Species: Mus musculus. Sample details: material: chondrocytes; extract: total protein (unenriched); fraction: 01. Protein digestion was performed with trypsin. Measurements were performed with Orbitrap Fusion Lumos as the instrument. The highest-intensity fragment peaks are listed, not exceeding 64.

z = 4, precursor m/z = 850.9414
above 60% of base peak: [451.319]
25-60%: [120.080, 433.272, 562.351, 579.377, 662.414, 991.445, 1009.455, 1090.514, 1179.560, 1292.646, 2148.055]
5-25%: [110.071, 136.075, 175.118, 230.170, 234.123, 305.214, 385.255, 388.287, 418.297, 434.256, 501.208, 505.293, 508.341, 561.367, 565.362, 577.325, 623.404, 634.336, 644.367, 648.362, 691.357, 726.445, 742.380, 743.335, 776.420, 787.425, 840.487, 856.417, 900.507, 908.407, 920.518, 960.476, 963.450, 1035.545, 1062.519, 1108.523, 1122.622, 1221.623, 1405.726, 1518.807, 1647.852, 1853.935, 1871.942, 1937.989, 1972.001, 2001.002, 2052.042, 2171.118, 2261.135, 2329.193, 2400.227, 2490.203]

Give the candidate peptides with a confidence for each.
(tmtpro)-EAEGC(cam)GTVALLLEHSFELGDGANFQK(tmtpro), probability 0.99

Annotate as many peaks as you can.
451.319 = y1 | 579.377 = y2 | 726.445 = y3 | 840.487 = y4 | 434.256 = b1 | 505.293 = b2 | 634.336 = b3 | 691.357 = b4 | 908.407 = b6 | 1009.455 = b7 | 1108.523 = b8 | 1179.560 = b9 | 1292.646 = b10 | 1405.726 = b11 | 1518.807 = b12 | 1647.852 = b13 | 1871.942 = b15 | 2148.055 = b17 | 2261.135 = b18 | 2490.203 = b21 | 561.367 = y2-H2O | 562.351 = y2-NH3 | 991.445 = b7-H2O | 1090.514 = b8-H2O | 1853.935 = b15-H2O | 2001.002 = b16-H2O | 501.208 = EHSF internal | 110.071 = imm(H) | 120.080 = imm(F) | 305.214 = intact tag